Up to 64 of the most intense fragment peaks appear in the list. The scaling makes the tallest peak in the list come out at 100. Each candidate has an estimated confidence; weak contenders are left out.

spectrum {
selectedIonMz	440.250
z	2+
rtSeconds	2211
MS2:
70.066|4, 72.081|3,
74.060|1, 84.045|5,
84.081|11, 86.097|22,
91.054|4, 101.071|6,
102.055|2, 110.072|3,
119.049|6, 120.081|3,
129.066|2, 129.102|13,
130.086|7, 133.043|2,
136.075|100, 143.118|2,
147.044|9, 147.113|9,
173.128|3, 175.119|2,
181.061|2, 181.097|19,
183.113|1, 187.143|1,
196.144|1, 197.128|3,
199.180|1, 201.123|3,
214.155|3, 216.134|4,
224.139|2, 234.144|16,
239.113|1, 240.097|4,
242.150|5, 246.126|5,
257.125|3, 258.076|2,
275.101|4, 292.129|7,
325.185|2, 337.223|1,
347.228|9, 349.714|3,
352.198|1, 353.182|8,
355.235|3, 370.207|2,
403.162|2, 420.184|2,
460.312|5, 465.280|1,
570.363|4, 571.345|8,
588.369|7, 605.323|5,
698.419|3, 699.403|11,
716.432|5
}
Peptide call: YQQLLSK
Probability correct: 99%
Modifications: none
Calculated monoisotopic mass: 878.4862 Da
Share of listed intensity explained: 73%
Cleavages seen: 6 of 6
Precursor neutral mass: 878.485 Da
Residues whose order the peaks leave open: none
Explained peaks: 84.045: imm(Q-NH3) | 84.081: imm(K-NH3) | 86.097: imm(L/I) | 101.071: imm(Q) | 129.102: y1-H2O | 130.086: y1-NH3 | 136.075: imm(Y) | 147.113: y1 | 173.128: internal LS-CO | 183.113: internal LS-H2O | 201.123: internal LS | 214.155: internal QL-CO | 216.134: y2-H2O | 234.144: y2 | 242.150: internal QL | 257.125: internal QQ | 275.101: b2-NH3 | 292.129: b2 | 347.228: y3 | 349.714: y6-H2O++ | 355.235: internal QLL | 370.207: internal QQL | 403.162: b3-NH3 | 420.184: b3 | 460.312: y4 | 570.363: y5-H2O | 571.345: y5-NH3 | 588.369: y5 | 698.419: y6-H2O | 699.403: y6-NH3 | 716.432: y6

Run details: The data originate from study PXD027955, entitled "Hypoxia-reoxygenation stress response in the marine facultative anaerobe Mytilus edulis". The sample was taken from Mytilus edulis. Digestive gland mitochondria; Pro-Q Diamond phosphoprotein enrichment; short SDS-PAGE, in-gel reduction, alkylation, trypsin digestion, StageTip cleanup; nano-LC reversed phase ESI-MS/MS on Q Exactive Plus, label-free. Sample details: material: digestive gland mitochondria; extract: phosphoprotein enrichment; treatment: hypoxia-reoxygenation (10 min anoxia, 15 min reoxygenation). The proteins underwent trypsin digestion.